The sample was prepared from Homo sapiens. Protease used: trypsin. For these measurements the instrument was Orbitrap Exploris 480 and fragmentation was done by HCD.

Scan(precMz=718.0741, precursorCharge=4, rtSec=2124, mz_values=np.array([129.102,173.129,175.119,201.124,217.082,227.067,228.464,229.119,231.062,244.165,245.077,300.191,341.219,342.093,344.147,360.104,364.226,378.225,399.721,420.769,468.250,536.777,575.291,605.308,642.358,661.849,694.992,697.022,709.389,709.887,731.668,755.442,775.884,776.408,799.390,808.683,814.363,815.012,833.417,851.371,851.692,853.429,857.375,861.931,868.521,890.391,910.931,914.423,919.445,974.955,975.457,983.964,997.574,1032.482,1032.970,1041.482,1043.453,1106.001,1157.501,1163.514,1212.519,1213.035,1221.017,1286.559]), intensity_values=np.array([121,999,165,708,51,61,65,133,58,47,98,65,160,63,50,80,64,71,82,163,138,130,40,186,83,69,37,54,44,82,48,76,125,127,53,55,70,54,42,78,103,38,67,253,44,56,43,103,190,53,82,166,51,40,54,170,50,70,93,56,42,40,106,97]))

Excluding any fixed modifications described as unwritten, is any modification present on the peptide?
No, none to report.

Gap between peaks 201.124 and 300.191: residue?
Peak-to-peak difference 99.067; matches valine (V), residue mass 99.068.

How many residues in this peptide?
25 amino acid residues.

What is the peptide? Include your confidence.
TVVEDDEDEDGDDLLHHHHVSGSRR (confidence 99%)

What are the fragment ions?
a2 173.129
y1 175.119
b2 201.124
internal-ED-CO 217.082
internal-ED-H2O 227.067
internal-VE 229.119
internal-DD 231.062
internal-ED 245.077
b3 300.191
internal-EDD-H2O 342.093
internal-VED 344.147
internal-EDD 360.104
y7 2+ 399.721
y8 2+ 468.250
y9 2+ 536.777
y10 2+ 605.308
y11 2+ 661.849
y12-H2O 2+ 709.389
y12-NH3 2+ 709.887
y21 3+ 814.363
y14 2+ 833.417
y22 3+ 857.375
y15 2+ 861.931
y23 3+ 890.391
y16-NH3 2+ 910.931
y16 2+ 919.445
y17-H2O 2+ 974.955
y17-NH3 2+ 975.457
y17 2+ 983.964
y18-H2O 2+ 1032.482
y18-NH3 2+ 1032.970
y18 2+ 1041.482
y19 2+ 1106.001
y20 2+ 1163.514
y21-NH3 2+ 1212.519
y21 2+ 1221.017

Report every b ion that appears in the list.
b2 and b3.

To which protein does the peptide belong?
Isoform C of Prelamin-A/C (LMNA, P02545-2), residues 548 to 572.

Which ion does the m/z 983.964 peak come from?
m/z 983.964 corresponds to y17 2+, i.e. the last 17 residues (EDGDDLLHHHHVSGSRR), charge 2+.

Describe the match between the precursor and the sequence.
Compared with the calculated m/z (718.0738), the error amounts to +0.5 ppm.